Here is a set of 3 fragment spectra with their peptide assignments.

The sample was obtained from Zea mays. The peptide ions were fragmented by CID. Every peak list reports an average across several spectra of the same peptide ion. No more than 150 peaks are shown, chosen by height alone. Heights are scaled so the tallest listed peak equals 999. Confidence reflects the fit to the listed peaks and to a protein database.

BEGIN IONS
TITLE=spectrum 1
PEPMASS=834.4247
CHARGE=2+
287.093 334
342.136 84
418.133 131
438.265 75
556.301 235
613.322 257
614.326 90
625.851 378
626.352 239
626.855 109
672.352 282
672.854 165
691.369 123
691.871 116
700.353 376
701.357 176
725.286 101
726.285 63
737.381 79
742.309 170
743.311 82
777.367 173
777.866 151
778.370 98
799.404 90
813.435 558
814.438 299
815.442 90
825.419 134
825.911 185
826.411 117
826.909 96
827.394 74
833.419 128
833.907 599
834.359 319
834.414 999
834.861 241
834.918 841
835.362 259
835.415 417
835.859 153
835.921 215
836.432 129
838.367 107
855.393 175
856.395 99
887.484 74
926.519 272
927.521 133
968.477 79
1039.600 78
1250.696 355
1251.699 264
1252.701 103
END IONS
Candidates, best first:
#1 DGNMPNLILSGPPGTGK 99%
Peak labels:
* 287.093 = b3
* 418.133 = b4
* 438.265 = internal PNLI
* 556.301 = y6
* 613.322 = y7
* 614.326 = y7 13C
* 625.851 = y13++
* 626.352 = y13++ 13C
* 626.855 = y13++ 13C2
* 691.369 = y14++
* 691.871 = y14++ 13C
* 700.353 = y8
* 701.357 = y8 13C
* 725.286 = b7-NH3
* 726.285 = b7-NH3 13C
* 742.309 = b7
* 743.311 = b7 13C
* 813.435 = y9
* 814.438 = y9 13C
* 815.442 = y9 13C2
* 827.394 = a8
* 834.414 = precursor++
* 834.918 = precursor++ 13C
* 835.415 = precursor++ 13C2
* 835.921 = precursor++ 13C3
* 838.367 = b8-NH3
* 855.393 = b8
* 856.395 = b8 13C
* 926.519 = y10
* 927.521 = y10 13C
* 968.477 = b9
* 1039.600 = y11
* 1250.696 = y13
* 1251.699 = y13 13C
* 1252.701 = y13 13C2

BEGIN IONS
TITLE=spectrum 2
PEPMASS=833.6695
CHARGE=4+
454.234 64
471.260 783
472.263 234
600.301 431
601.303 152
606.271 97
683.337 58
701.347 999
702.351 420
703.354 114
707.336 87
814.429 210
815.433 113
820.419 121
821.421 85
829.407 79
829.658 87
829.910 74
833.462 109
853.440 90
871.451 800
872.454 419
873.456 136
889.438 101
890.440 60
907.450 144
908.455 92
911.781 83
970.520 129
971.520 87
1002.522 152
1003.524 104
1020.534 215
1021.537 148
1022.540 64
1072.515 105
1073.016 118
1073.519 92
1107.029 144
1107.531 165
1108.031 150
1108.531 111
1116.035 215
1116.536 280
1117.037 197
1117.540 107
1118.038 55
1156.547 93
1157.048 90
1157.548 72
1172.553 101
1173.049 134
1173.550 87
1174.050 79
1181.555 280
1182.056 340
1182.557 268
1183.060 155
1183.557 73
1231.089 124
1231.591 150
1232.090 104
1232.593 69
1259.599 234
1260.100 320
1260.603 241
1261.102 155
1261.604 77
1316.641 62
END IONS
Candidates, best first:
#1 DNILNHLSIPAAC[+57.0215]FTHPEISMVGLTEPQAR 90%
Peak labels:
* 454.234 = b8++
* 471.260 = y4
* 472.263 = y4 13C
* 600.301 = y5
* 601.303 = y5 13C
* 683.337 = y6-H2O
* 701.347 = y6
* 702.351 = y6 13C
* 703.354 = y6 13C2
* 707.336 = b6
* 814.429 = y7
* 815.433 = y7 13C
* 820.419 = b7
* 821.421 = b7 13C
* 829.407 = precursor-NH3++++
* 829.658 = precursor-NH3++++ 13C
* 829.910 = precursor-NH3++++ 13C2
* 853.440 = y8-H2O
* 871.451 = y8
* 872.454 = y8 13C
* 873.456 = y8 13C2
* 889.438 = b8-H2O
* 890.440 = b8-H2O 13C
* 907.450 = b8
* 908.455 = b8 13C
* 970.520 = y9
* 971.520 = y9 13C
* 1002.522 = b9-H2O
* 1003.524 = b9-H2O 13C
* 1020.534 = b9
* 1021.537 = b9 13C
* 1022.540 = b9 13C2
* 1072.515 = b19++
* 1073.016 = b19++ 13C
* 1073.519 = b19++ 13C2
* 1107.029 = b20-H2O++
* 1107.531 = b20-H2O++ 13C
* 1108.031 = b20-H2O++ 13C2
* 1108.531 = b20-H2O++ 13C3
* 1116.035 = b20++
* 1116.536 = b20++ 13C
* 1117.037 = b20++ 13C2
* 1117.540 = b20++ 13C3
* 1156.547 = y21++
* 1157.048 = y21++ 13C
* 1157.548 = y21++ 13C2
* 1172.553 = b21-H2O++
* 1173.049 = b21-H2O++ 13C
* 1173.550 = b21-H2O++ 13C2
* 1174.050 = b21-H2O++ 13C3
* 1181.555 = b21++
* 1182.056 = b21++ 13C
* 1182.557 = b21++ 13C2
* 1183.060 = b21++ 13C3
* 1231.089 = b22++
* 1231.591 = b22++ 13C
* 1232.090 = b22++ 13C2
* 1232.593 = b22++ 13C3
* 1259.599 = b23++
* 1260.100 = b23++ 13C
* 1260.603 = b23++ 13C2
* 1261.102 = b23++ 13C3

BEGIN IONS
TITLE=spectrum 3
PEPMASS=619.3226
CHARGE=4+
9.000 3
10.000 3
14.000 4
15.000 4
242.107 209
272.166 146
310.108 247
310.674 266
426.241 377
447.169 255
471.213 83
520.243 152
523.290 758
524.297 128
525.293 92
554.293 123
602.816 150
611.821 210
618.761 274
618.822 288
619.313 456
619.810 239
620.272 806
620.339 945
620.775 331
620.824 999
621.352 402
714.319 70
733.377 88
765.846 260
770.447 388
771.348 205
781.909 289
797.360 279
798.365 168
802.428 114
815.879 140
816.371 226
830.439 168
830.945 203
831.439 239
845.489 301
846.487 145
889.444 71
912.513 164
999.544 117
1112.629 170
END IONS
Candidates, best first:
#1 DGHHPIGTPPSEHPAVPKPPPGPR 99%
Peak labels:
* 272.166 = y2
* 310.108 = b3
* 310.674 = y6++
* 426.241 = y4
* 447.169 = b4
* 523.290 = y5
* 524.297 = y5 13C
* 525.293 = y5 13C2
* 619.313 = precursor++++
* 714.319 = b7
* 733.377 = y14++
* 765.846 = b15++
* 781.909 = y15++
* 797.360 = b8-H2O
* 798.365 = b8-H2O 13C
* 830.439 = y16++
* 830.945 = y16++ 13C
* 831.439 = y16++ 13C2
* 845.489 = y8
* 846.487 = y8 13C
* 1112.629 = y11